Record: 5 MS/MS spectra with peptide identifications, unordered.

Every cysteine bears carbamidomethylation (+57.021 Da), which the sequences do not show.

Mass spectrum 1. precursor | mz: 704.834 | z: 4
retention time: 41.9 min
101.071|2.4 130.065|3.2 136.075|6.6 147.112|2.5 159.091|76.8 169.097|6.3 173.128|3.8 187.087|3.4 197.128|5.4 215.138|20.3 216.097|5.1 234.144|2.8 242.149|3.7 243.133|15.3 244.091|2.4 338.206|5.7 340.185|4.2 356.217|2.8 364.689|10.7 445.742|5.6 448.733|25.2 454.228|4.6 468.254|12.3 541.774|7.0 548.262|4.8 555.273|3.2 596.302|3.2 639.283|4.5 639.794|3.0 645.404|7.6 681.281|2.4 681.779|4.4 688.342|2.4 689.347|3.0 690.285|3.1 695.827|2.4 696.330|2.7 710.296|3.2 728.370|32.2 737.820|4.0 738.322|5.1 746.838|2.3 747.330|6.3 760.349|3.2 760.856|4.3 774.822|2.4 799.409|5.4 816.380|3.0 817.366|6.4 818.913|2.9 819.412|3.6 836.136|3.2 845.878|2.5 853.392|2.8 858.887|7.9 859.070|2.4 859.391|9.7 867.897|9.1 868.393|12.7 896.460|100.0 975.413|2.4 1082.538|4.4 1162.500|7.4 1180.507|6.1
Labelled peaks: 101.071 is immonium Q | 136.075 is immonium Y | 147.112 is y1 | 159.091 is immonium W | 169.097 is PA internal | 215.138 is a2 | 216.097 is NT internal | 234.144 is y2 | 242.149 is IQ internal | 243.133 is b2 | 244.091 is QN[Deamidated] internal | 338.206 is b3-H2O | 340.185 is EPL internal | 356.217 is b3 | 364.689 is y6^2 | 448.733 is y8^2 | 454.228 is PLEN internal | 468.254 is y4 | 541.774 is y9^2 | 555.273 is PLENT internal | 639.283 is b11^2 | 695.827 is b12^2 | 696.330 is b12^2 13C | 728.370 is y6 | 760.349 is b13^2 | 760.856 is b13^2 13C | 799.409 is y7 | 817.366 is b14^2 | 818.913 is y14^2 | 819.412 is y14^2 13C | 858.887 is b15-H2O^2 | 859.391 is b15-H2O^2 13C | 867.897 is b15^2 | 868.393 is b15^2 13C | 896.460 is y8 | 1082.538 is y9 | 1162.500 is b10-H2O | 1180.507 is b10
Matches:
1. EIIQN[Deamidated]GHEEEPLENTWPAPYPHSK - 90%
2. EIIQ[Deamidated]NGHEEEPLENTWPAPYPHSK - 10%
Theoretical neutral mass: 2815.3089 Da
Taxon: Homo sapiens
Residues the ladder does not order: E1-I2, Q4-E10, P19-Y20, P21-H22

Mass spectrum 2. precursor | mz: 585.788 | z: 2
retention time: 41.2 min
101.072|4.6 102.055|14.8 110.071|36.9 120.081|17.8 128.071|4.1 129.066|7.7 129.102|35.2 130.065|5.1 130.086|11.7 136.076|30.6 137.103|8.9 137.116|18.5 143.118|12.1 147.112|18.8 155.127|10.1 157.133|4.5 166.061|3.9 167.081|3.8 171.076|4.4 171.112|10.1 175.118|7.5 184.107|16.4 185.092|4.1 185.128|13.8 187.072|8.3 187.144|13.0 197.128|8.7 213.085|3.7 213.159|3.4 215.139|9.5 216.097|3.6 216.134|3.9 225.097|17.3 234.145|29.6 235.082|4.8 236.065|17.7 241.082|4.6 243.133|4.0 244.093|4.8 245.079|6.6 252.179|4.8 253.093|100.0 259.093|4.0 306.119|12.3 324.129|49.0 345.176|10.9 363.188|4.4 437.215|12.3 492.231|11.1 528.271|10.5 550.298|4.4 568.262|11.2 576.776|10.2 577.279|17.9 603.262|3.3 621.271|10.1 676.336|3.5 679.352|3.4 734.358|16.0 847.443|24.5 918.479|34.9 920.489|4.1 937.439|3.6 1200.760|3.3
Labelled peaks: 102.055 is immonium E | 110.071 is immonium H | 129.102 is y1-H2O | 130.086 is y1-NH3 | 147.112 is y1 | 157.133 is AL-CO internal | 185.128 is AL internal | 215.139 is LE-CO internal | 216.134 is y2-H2O | 225.097 is a2 | 234.145 is y2 | 235.082 is b2-H2O | 241.082 is EE-H2O internal | 243.133 is LE internal | 253.093 is b2 | 259.093 is EE internal | 306.119 is b3-H2O | 324.129 is b3 | 345.176 is y3-H2O | 363.188 is y3 | 437.215 is b4 | 492.231 is y4 | 528.271 is y9^2 | 550.298 is b5 | 576.776 is prec-H2O^2 | 577.279 is prec-NH3^2 | 603.262 is y5-H2O | 621.271 is y5 | 679.352 is b6 | 734.358 is y6 | 847.443 is y7 | 918.479 is y8 | 937.439 is b8
Matches:
1. DHALLEEQ[Deamidated]SK - 99%
Theoretical neutral mass: 1169.5564 Da
Taxon: Homo sapiens
Residues the ladder does not order: none

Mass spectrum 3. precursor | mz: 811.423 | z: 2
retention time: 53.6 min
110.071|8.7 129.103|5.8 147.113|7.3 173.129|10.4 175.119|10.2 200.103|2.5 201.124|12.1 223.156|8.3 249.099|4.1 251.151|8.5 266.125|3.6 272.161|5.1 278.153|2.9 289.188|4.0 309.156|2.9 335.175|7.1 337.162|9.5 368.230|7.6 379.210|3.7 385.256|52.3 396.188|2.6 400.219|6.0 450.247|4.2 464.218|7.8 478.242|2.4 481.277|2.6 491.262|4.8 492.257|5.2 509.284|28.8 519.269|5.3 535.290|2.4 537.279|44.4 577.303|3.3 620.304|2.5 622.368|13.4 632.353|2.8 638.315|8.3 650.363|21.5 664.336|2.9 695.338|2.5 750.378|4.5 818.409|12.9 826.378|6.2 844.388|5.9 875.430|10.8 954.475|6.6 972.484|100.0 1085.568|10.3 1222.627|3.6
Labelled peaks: 110.071 is immonium H | 129.103 is y1-H2O | 147.113 is y1 | 173.129 is a2 | 200.103 is AQ internal | 201.124 is b2 | 223.156 is HI-CO internal | 251.151 is HI internal | 266.125 is QH internal | 272.161 is b3 | 278.153 is y2 | 309.156 is PGPG internal | 335.175 is y3 | 337.162 is AQH internal | 379.210 is QHI internal | 396.188 is PGPGS internal | 400.219 is b4 | 450.247 is LAQH internal | 464.218 is y4 | 509.284 is a5 | 519.269 is b5-H2O | 537.279 is b5 | 577.303 is y5 | 622.368 is a6 | 632.353 is b6-H2O | 650.363 is b6 | 664.336 is y6 | 818.409 is y8 | 875.430 is y9 | 954.475 is y10-H2O | 972.484 is y10 | 1085.568 is y11 | 1222.627 is y12
Matches:
1. SLAQHIPGPGSIEGMK - 99%
Theoretical neutral mass: 1620.8294 Da
Taxon: Homo sapiens
Residues the ladder does not order: S1-L2, P9-G10

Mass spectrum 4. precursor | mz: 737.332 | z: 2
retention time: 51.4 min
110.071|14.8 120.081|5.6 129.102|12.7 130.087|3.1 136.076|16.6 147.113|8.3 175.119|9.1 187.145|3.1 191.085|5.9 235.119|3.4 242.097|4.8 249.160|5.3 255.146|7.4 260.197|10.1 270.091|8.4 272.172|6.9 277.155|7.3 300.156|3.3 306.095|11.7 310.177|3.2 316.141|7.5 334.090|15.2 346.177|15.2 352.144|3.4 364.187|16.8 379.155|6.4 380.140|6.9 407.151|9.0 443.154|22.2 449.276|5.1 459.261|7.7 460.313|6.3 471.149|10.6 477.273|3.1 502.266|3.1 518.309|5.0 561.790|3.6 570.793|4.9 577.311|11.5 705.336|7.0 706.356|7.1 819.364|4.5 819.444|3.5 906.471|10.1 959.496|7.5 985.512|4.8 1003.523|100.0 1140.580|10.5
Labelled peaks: 110.071 is immonium H | 120.081 is immonium F | 175.119 is y1 | 235.119 is HP internal | 255.146 is y2-NH3 | 272.172 is y2 | 300.156 is IEG internal | 306.095 is a2 | 334.090 is b2 | 346.177 is FTP internal | 443.154 is a3 | 471.149 is b3 | 502.266 is y9^2 | 561.790 is y10-H2O^2 | 570.793 is y10^2 | 577.311 is y5 | 706.356 is y6 | 819.444 is y7 | 906.471 is y8 | 985.512 is y9-H2O | 1003.523 is y9 | 1140.580 is y10
Matches:
1. [Acetyl]-MCHPSIEGFTPR - 99%
Theoretical neutral mass: 1472.6541 Da
Taxon: Homo sapiens
Residues the ladder does not order: M1-C2, G8-T10

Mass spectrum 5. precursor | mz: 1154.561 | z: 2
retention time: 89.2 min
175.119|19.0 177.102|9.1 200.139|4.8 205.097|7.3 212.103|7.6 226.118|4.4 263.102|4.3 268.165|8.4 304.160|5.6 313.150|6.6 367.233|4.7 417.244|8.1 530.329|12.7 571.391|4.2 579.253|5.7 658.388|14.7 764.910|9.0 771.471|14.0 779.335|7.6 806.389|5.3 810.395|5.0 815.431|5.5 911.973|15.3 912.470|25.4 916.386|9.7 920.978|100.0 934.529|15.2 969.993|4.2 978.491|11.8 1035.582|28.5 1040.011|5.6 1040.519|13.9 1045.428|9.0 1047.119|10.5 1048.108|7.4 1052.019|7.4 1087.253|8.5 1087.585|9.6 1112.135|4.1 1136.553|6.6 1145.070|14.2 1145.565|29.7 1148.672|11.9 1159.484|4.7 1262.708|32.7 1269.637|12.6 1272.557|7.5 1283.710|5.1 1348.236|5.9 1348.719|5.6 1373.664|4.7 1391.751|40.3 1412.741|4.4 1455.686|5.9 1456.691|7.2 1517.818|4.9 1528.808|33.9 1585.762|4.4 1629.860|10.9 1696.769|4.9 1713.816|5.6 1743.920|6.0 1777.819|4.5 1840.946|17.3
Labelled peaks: 175.119 is y1 | 177.102 is a2 | 205.097 is b2 | 212.103 is PN internal | 263.102 is FD internal | 304.160 is y2 | 313.150 is PNT internal | 417.244 is y3 | 530.329 is y4 | 579.253 is PNTHE internal | 658.388 is y5 | 764.910 is y12^2 | 771.471 is y6 | 779.335 is b7 | 815.431 is y13^2 | 911.973 is y15-H2O^2 | 912.470 is y15-NH3^2 | 916.386 is b8 | 920.978 is y15^2 | 934.529 is y7 | 978.491 is y16^2 | 1035.582 is y8 | 1045.428 is b9 | 1052.019 is y17^2 | 1145.070 is prec-H2O^2 | 1145.565 is prec-NH3^2 | 1148.672 is y9 | 1159.484 is b10 | 1262.708 is y10 | 1272.557 is b11 | 1391.751 is y11 | 1528.808 is y12 | 1629.860 is y13 | 1777.819 is b15 | 1840.946 is y15
Matches:
1. GFFDPNTHENLTYLQLLER isolated at M+1 - 90%
Theoretical neutral mass: 2306.1331 Da
Residues the ladder does not order: G1-F2, P5-N6

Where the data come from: This sample is of Homo sapiens origin. Digestion protease: trypsin. Fragmentation was done with HCD.